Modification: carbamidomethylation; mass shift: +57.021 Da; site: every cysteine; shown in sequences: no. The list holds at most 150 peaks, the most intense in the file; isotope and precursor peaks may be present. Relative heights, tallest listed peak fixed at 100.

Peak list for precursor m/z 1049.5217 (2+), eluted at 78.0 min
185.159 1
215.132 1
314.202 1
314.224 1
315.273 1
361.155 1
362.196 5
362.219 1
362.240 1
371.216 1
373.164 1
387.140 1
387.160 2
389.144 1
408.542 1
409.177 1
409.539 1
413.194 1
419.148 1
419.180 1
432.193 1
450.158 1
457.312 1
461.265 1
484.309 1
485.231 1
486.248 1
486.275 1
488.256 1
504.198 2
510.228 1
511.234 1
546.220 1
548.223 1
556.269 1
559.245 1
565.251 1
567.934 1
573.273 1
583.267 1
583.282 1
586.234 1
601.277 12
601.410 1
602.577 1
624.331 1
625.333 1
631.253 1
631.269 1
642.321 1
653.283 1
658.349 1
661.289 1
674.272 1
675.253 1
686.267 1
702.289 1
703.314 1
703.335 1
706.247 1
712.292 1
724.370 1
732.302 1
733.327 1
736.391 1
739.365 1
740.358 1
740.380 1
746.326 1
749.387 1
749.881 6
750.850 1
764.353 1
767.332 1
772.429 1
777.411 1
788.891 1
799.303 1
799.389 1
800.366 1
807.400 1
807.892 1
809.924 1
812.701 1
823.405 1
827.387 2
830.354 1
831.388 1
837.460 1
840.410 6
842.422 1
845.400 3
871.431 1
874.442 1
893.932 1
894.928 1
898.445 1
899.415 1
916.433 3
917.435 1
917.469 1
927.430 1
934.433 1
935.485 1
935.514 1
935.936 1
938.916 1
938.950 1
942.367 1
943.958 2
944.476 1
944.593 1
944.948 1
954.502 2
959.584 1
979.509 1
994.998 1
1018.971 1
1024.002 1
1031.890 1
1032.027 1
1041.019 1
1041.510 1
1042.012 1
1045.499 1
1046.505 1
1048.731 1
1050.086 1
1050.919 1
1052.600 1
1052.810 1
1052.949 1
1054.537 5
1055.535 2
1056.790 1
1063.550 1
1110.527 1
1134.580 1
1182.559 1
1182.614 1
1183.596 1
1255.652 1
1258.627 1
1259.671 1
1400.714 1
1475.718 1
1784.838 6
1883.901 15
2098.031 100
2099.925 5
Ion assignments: 314.20 (b3); 362.20 (y4); 461.27 (y5); 486.25 (b5); 583.27 (b6-H2O); 583.28 (y11-NH3 2+); 601.28 (b6); 624.33 (y6); 625.33 (y6 isotope); 658.35 (PFAQTI internal); 739.37 (y7); 740.38 (y14-H2O 2+); 749.39 (y14 2+); 827.39 (b8-H2O); 840.41 (y8); 845.40 (b8); 898.45 (b9-H2O); 916.43 (b9); 917.44 (b9 isotope); 935.49 (y9-H2O); 1041.02 (p-NH3 2+); 1054.54 (y10); 1055.54 (y10 isotope); 1182.61 (y11); 1258.63 (b12); 1400.71 (y13); 1784.84 (y17); 1883.90 (y18); 2098.03 (p)
Best match: TIVGDDPFAQTITDYVSAGK, strong
Modifications: none | Calculated mass: 2097.0266 Da | Termini: one end was not made by the enzyme | Stretches of unproven order: T1-I2, G4-D5, T11-I12, S17-K20

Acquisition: Peptides were produced with trypsin as the protease.